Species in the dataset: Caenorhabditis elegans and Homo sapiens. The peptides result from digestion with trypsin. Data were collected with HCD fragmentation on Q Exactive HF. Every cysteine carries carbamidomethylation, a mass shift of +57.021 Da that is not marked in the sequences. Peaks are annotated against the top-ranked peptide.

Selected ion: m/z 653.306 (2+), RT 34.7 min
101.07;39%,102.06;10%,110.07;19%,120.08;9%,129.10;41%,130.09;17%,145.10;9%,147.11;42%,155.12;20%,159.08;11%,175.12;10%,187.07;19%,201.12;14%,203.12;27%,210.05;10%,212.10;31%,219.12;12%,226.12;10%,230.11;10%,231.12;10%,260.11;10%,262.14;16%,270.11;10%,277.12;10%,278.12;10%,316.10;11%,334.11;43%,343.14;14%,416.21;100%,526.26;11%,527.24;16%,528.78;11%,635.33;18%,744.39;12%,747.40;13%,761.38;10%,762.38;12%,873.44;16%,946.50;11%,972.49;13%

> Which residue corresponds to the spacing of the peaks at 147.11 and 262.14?
For a gap of 115.03, the match is aspartate (D), with residue mass 115.03.

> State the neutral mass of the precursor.
1304.597 Da, where the mass equals 2 times (m/z − 1.00728).

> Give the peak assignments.
101.07: imm. Q
102.06: imm. E
129.10: y1-H2O
130.09: y1-NH3
147.11: y1
159.08: a2
187.07: b2
201.12: internal TV
226.12: internal QP
262.14: y2
270.11: b3-CH4SO
316.10: b3-H2O
334.11: b3
416.21: y4
526.26: y5-H2O
527.24: y5-NH3
744.39: y7
873.44: y8
972.49: y9

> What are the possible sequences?
GEM[Oxidation]VETVQPGDK
How sure: very strong

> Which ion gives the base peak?
Ion: y4. m/z: 416.21. Corresponds to the last 4 residues (PGDK), charge 1+.

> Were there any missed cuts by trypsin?
It has none.